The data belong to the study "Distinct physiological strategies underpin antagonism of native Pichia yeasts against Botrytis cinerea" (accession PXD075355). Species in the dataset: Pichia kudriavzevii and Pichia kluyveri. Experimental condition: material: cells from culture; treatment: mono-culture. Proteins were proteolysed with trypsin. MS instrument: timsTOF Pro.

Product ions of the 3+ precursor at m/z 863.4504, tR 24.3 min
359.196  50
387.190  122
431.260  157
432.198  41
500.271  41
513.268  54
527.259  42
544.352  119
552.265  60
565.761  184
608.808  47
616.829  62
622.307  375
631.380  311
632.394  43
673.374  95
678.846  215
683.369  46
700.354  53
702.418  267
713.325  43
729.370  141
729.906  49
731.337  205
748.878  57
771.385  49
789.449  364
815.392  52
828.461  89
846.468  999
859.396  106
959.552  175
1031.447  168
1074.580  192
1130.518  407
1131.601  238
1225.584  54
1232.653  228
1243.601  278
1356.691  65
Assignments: y_4 at 431.260 | y_5 +I at 544.352 | y_6 +S at 631.380 | y_7 +A at 702.418 | y_8 +S at 789.449 | y_9 +G at 846.468 | y_10 +L at 959.552 | y_11 +D at 1074.580 | y_12 +G at 1131.601 | y_13 +T at 1232.653 | y_13^2+ at 616.829 | y_14^2+ +I at 673.374 | y_15^2+ +I at 729.906 | b_4 at 432.198 | b_7 +EGI at 731.337 | b_8 +Q at 859.396 | b_10 +GD at 1031.447 | b_11 +V at 1130.518 | b_12 +I at 1243.601 | b_13 +I at 1356.691 | y_9-18 at 828.461 | b_7-18 at 713.325 | b_12-18 at 1225.584 | SASI internal at 359.196 | ITGD internal at 387.190
Peptide: LTGC(cam)EGIQGDVIITGDLGSASIANVK
Confidence: 99%
Alternatives: nothing close
Calculated mass: 2587.3163 Da; Explained intensity: 77%; Bond coverage: 16 of 25; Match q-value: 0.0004; From protein: Cell wall protein ECM33 (BOH78_2174, A0A099P168); Position in protein: 61-86; Taxon: Pichia kudriavzevii; Neutral mass: 2587.329 Da; Stretches of unproven order: L1-C4, E5-I7, G9-D10, A23-K26